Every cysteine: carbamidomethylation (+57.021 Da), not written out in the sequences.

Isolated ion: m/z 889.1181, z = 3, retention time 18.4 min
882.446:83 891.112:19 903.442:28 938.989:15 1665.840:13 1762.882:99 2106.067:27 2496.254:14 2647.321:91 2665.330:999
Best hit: LGGANFTEIPINRPICPFHNNQR
Confidence: 60%
Marked peaks: 2665.330 is p, 1762.882 is y14, 903.442 is b9, 2106.067 is y17, 1665.840 is y13

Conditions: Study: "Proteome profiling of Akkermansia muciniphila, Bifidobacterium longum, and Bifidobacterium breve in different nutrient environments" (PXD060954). The specimen is from Akkermansia muciniphila ATCC BAA-835. Recorded for this sample: strain: ATCC BAA-835; treatment: monoculture; medium: BHI base medium; material: cell pellet; time: 24 h. The digesting enzyme was trypsin. MS instrument: timsTOF Pro.